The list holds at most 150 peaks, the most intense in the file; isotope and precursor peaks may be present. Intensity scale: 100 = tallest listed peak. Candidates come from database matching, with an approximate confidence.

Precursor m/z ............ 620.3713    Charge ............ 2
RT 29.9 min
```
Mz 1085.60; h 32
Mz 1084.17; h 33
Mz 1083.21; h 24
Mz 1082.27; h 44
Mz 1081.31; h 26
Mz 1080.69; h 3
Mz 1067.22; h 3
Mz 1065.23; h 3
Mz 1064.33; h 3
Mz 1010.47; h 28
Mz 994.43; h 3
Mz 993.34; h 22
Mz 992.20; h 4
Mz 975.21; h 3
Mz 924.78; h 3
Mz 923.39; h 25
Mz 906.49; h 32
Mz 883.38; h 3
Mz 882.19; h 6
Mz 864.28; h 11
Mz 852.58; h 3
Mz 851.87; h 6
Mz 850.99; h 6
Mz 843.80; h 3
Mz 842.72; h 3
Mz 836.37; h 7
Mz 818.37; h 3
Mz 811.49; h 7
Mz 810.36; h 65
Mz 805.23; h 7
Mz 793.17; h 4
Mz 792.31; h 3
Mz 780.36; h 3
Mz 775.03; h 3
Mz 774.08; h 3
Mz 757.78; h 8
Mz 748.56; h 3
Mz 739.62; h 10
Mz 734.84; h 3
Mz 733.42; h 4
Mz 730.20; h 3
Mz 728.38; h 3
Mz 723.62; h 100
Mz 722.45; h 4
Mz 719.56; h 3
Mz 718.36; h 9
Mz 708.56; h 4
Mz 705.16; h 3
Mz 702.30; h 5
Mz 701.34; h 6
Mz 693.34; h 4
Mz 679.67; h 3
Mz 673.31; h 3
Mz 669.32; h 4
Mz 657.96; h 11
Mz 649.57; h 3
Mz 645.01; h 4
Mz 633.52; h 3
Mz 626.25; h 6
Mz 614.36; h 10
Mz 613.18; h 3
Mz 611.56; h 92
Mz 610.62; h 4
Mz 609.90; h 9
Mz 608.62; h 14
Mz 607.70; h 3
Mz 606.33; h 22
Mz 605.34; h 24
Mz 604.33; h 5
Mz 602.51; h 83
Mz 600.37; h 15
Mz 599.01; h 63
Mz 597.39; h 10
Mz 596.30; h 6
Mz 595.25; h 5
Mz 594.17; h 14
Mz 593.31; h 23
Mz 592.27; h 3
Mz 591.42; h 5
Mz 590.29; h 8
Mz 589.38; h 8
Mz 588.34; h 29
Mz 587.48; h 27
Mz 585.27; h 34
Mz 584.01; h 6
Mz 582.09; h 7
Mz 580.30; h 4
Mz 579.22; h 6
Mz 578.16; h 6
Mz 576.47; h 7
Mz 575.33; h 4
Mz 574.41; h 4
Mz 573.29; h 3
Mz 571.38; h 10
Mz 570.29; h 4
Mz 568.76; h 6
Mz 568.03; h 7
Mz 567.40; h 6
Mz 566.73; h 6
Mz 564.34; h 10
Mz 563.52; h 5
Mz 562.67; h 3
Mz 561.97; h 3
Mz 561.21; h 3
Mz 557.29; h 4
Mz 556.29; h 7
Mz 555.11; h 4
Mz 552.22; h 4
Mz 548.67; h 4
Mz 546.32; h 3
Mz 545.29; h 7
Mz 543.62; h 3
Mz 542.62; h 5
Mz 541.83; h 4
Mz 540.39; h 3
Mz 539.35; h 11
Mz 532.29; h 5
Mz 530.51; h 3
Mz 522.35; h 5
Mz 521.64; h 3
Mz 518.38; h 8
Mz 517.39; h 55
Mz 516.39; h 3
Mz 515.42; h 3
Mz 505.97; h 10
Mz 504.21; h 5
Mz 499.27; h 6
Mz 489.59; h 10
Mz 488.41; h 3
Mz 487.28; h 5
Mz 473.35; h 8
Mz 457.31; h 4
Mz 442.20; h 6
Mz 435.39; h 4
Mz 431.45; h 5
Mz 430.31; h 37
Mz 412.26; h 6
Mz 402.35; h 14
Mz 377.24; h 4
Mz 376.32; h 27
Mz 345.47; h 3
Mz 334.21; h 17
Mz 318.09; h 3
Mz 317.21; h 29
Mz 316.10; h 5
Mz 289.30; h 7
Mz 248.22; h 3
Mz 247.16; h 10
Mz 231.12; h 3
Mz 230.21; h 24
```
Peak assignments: 289.30 (a1+), 317.21 (b1+), 376.32 (y1+), 377.24 (y1+ 13C), 402.35 (a2+), 412.26 (b2-H2O+), 430.31 (b2+), 431.45 (b2+ 13C), 517.39 (b3+), 518.38 (b3+ 13C), 522.35 (y2-NH3+), 539.35 (y2+), 540.39 (y2+ 13C), 611.56 (parent-H2O++), 614.36 (b4+), 701.34 (b5+), 723.62 (y4+), 810.36 (y5+), 811.49 (y5+ 13C), 906.49 (y6-NH3+)
Likeliest peptide: [TMT6plex]-SISPSYK[TMT6plex]
Conf.: 0.99
Could also be: none in contention
Mods: a TMT 6/10/11-plex tag on the N-terminus and a TMT 6/10/11-plex tag on K7; Chemical formula: C51[13C]8H96N10[15N]2O16; Calculated monoisotopic mass: 1238.7276 Da; Precursor mass error: +0.3 ppm; Share of listed intensity explained: 31%; Cleavages seen: 6 of 6; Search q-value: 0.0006; Protein match: Tetratricopeptide repeat protein 13 (TTC13, Q8NBP0); Observed mass: 1238.728 Da

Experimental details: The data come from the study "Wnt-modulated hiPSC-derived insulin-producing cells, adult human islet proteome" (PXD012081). Sample: Homo sapiens. Sample details: run type: fraction series; material: hiPSC-derived pancreatic endocrine cells and adult pancreatic islets (mixed in TMT pool); extract: basic pH reversed-phase peptide fraction. Proteolysis was carried out with trypsin. Recorded with CID fragmentation (instrument: Orbitrap Fusion). Expect fragment mass errors of up to 0.5 m/z.